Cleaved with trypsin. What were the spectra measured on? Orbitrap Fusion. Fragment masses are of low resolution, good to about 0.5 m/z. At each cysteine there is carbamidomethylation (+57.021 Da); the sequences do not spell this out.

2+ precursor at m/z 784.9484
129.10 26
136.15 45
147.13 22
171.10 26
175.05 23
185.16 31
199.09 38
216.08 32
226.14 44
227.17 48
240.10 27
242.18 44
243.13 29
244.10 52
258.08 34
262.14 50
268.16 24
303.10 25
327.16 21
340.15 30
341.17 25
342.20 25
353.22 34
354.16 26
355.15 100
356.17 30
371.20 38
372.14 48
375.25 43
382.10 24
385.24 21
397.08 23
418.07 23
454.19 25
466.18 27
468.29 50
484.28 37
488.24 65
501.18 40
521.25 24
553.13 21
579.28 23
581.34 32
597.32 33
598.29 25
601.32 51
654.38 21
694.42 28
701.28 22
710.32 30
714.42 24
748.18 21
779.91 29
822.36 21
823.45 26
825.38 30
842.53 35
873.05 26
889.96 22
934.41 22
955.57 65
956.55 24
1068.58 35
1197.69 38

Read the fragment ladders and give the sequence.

Neutral mass 1567.882 Da (precursor m/z 784.9484, 2+).

y series read C-terminus first; origin at water plus a proton (19.018):
y1 147.13: +128.11 = K/Q
y2 262.14: +115.01 = D
y3 375.25: +113.11 = L/I
y4 488.24: +112.99 = L/I
y5 601.32: +113.08 = L/I
y6 714.42: +113.10 = L/I
y7 842.53: +128.11 = K/Q
y8 955.57: +113.04 = L/I
y9 1068.58: +113.01 = L/I
y10 1197.69: +129.11 = E
MH+ minus the last y ion: 371.20 = a gap of unknown composition

b ladder as read from the N-terminus, with a proton (1.007) as the base:
b2 244.10: +243.09 = a gap that fits D + K/Q, or E + N, or G + W, or R + S (order open)
b3 372.14: +128.04 = K/Q
b4 501.18: +129.04 = E

Reading, N- to C-terminus: [243.09 Da](K/Q)ELL(K/Q)LLLLD(K/Q) (unresolved stretches are given as masses). Leu and Ile weigh the same, so both are written L.

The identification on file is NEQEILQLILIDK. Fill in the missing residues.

243.09 = NE (calculated 243.086)
The peptide's calculated mass is 1567.882 Da.

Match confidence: 0.99
Peaks accounted for:
m/z 129.10: y1-H2O
m/z 147.13: y1
m/z 216.08: a2
m/z 226.14: b2-H2O
m/z 244.10: b2
m/z 262.14: y2
m/z 355.15: b3-NH3
m/z 356.17: b3-NH3 isotope
m/z 372.14: b3
m/z 375.25: y3
m/z 488.24: y4
m/z 501.18: b4
m/z 597.32: b5-NH3
m/z 601.32: y5
m/z 710.32: b6-NH3
m/z 714.42: y6
m/z 842.53: y7
m/z 955.57: y8
m/z 956.55: y8 isotope
m/z 1068.58: y9
m/z 1197.69: y10